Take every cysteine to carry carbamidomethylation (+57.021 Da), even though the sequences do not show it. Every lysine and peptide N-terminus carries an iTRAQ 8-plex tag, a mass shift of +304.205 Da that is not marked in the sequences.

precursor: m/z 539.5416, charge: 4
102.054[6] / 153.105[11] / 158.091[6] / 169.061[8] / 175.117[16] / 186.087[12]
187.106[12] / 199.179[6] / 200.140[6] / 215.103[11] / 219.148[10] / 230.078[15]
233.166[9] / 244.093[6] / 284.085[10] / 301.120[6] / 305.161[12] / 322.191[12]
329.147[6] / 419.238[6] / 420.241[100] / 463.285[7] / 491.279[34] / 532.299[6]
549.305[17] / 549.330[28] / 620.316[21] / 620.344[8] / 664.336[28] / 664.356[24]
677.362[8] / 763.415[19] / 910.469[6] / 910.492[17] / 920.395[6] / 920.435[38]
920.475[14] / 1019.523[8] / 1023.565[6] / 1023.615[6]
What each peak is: 102.054: imm E | 158.091: y1-NH3 | 175.117: y1 | 186.087: GQ internal | 215.103: DV internal | 230.078: DN internal | 244.093: QD internal | 305.161: y2-NH3 | 322.191: y2 | 329.147: VDN internal | 420.241: b1 | 463.285: a2 | 491.279: b2 | 549.305: y4 | 620.316: b3 | 664.336: y5 | 763.415: y6 | 910.469: y7 | 920.435: b6 | 1023.565: y8
Possible identities: {"DAEGQDVLLFVDNIFR": "99%"}
Molecular formula: C90[13C]7H151N24[15N]O30 | Share of listed intensity explained: 65% | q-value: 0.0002 | Observed mass: 2154.137 Da | Order taken from the database: G4-D6, V7-L8, N13-I14

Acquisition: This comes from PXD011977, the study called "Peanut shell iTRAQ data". The specimen is from Arachis hypogaea. Recorded for this sample: run type: fraction series; material: shell; extract: high-pH reversed-phase peptide fraction; itraq channels: mixed treatment conditions. Peptides were produced with trypsin as the protease. Measured on TripleTOF 5600.